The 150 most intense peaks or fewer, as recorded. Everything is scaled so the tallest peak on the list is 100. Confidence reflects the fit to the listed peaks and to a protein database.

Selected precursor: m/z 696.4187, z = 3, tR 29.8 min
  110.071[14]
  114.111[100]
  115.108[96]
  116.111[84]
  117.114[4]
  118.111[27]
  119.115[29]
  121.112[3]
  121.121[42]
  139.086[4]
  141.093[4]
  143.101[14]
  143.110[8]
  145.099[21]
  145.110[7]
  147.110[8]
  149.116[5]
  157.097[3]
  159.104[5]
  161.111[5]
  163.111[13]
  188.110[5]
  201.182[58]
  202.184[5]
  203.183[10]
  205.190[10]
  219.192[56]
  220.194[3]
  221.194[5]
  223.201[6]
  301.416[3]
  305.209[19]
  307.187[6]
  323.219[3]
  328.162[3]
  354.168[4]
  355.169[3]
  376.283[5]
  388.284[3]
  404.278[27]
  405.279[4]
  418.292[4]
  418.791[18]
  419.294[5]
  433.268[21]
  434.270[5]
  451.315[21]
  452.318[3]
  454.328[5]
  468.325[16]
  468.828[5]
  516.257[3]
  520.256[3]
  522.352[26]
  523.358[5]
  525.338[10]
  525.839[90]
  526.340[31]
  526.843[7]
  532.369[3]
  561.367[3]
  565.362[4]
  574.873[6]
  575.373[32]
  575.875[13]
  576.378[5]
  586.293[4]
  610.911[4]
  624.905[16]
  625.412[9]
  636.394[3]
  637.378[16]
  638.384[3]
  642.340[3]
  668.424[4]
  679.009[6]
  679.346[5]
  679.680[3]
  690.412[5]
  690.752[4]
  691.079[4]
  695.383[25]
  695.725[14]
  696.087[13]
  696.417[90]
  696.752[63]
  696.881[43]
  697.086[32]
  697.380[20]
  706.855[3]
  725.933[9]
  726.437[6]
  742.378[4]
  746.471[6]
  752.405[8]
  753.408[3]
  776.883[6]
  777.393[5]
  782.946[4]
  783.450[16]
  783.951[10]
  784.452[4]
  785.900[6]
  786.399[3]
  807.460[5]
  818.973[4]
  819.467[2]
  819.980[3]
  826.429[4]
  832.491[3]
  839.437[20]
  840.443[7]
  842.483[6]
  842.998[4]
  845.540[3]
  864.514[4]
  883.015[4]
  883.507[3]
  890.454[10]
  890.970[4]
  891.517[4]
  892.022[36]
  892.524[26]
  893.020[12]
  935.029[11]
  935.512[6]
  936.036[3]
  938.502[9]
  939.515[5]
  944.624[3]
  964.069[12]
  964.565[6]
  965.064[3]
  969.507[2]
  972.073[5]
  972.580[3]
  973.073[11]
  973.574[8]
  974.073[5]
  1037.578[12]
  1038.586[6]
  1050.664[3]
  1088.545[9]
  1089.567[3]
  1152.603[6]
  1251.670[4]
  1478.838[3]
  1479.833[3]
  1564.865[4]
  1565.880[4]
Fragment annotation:
mz,ion
451.315,y1 +K[iTRAQ8plex]
522.352,y2 +A
637.378,y3 +D
752.405,y4 +D
839.437,y5 +S
938.502,y6 +V
1037.578,y7 +V
1152.603,y8 +D
1251.670,y9 +V
842.483,y10(2+) +K[iTRAQ8plex]
404.278,b1 +[iTRAQ8plex]-V
418.791,b2(2+) +K[iTRAQ8plex]
468.325,b3(2+) +V
1050.664,b4 +D
525.839,b4(2+)
575.373,b5(2+) +V
624.905,b6(2+) +V
668.424,b7(2+) +S
725.933,b8(2+) +D
783.450,b9(2+) +D
818.973,b10(2+) +A
376.283,a1
690.412,precursor-H2O(3+)
696.417,precursor(3+)
746.471,internal K[iTRAQ8plex]VDV
305.209,cleaved tag
114.111,tag reporter
115.108,tag reporter
116.111,tag reporter
117.114,tag reporter
118.111,tag reporter
119.115,tag reporter
121.112,tag reporter
121.121,tag reporter
405.279,b1 13C
419.294,b2(2+) 13C
452.318,y1 13C
468.828,b3(2+) 13C
523.358,y2 13C
526.340,b4(2+) 13C
526.843,b4(2+) 13C2
575.875,b5(2+) 13C
576.378,b5(2+) 13C2
625.412,b6(2+) 13C
638.384,y3 13C
690.752,precursor-H2O(3+) 13C
696.752,precursor(3+) 13C
697.086,precursor(3+) 13C2
726.437,b8(2+) 13C
753.408,y4 13C
783.951,b9(2+) 13C
784.452,b9(2+) 13C2
840.443,y5 13C
1038.586,y7 13C
Assignment: [iTRAQ8plex]-VK[iTRAQ8plex]VDVVSDDAK[iTRAQ8plex] (confidence 0.99)
PTMs: an iTRAQ 8-plex tag on the N-terminus, an iTRAQ 8-plex tag on K2 and an iTRAQ 8-plex tag on K11
Monoisotopic mass: 2086.2402 Da
Error: -2.8 ppm
Intensity explained: 59%
Bonds covered: 10 of 10
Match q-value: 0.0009
Precursor neutral mass: 2086.234 Da
Residues whose order the peaks leave open: none

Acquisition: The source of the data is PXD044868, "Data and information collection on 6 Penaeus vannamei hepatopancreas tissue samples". The biological source of the sample is Penaeus vannamei. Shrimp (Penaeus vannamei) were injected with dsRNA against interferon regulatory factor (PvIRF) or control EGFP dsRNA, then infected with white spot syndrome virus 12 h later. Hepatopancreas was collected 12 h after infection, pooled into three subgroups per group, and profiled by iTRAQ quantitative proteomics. The sample: material: hepatopancreas; treatment: white spot syndrome virus infection; time: 12 h post infection. Proteins were proteolysed with trypsin. Run on Q Exactive HF.